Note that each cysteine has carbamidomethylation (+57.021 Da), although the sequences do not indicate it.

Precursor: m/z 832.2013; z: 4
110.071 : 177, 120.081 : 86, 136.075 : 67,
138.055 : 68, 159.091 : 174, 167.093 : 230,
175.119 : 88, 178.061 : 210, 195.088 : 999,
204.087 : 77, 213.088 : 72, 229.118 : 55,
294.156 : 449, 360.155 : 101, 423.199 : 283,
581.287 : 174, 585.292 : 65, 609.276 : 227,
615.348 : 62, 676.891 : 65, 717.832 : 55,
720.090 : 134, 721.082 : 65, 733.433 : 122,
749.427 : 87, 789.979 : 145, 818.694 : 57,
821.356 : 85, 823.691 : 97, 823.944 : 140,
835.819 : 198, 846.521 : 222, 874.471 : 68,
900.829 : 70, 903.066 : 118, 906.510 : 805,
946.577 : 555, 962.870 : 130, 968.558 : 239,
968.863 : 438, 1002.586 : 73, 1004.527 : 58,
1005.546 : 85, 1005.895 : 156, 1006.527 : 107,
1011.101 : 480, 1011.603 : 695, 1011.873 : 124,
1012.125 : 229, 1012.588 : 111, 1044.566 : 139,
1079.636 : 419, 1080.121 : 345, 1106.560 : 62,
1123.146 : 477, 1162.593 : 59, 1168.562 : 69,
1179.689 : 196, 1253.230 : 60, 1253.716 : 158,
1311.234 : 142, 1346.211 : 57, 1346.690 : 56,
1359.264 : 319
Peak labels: {"195.09": "b(2)", "906.51": "y(23)(3+)", "1011.60": "y(17)(2+) M+1", "946.58": "y(16)(2+)", "1011.10": "y(17)(2+)", "1123.15": "y(19)(2+)", "294.16": "b(3)", "1079.64": "y(18)(2+)", "1359.26": "y(23)(2+)", "423.20": "b(4)", "167.09": "a(2)", "609.28": "b(5)", "846.52": "y(14)(2+)", "835.82": "y(21)(3+)", "1179.69": "y(20)(2+)", "110.07": "imm(H)", "581.29": "a(5)", "159.09": "imm(W)", "789.98": "y(13)(2+)", "1044.57": "y(26)(3+)", "720.09": "y(18)(3+)", "733.43": "y(12)(2+)", "903.07": "y(15)(2+)", "360.16": "int PDF", "175.12": "y(1)", "120.08": "imm(F)", "821.36": "b(7)", "1002.59": "y(17)-NH3(2+)", "213.09": "int PD", "1168.56": "b(10)", "676.89": "y(11)(2+)", "1106.56": "b(19)-H2O(2+)", "1253.23": "y(21)(2+)", "229.12": "int VE", "717.83": "b(12)(2+)"}
Likeliest peptide: GHVEWPDFLSHESLLLLQQLRPQNSLLR
Match probability: 0.99
Mass error: +0.9 ppm | Cleavages seen: 16 of 27 | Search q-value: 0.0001 | Protein match: PHD finger protein 24 (Phf24, A0A8I6GMB9) | Protein positions: 261-288 | Observed mass: 3324.776 Da

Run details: Species: Rattus norvegicus. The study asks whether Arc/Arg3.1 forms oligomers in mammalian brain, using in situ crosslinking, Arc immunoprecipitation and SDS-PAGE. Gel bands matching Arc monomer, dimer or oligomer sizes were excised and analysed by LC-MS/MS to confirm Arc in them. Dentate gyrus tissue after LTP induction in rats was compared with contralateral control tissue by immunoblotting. Peptides were generated by digestion with trypsin. The peptide ions were fragmented by HCD; the mass spectrometer was Orbitrap Exploris 480.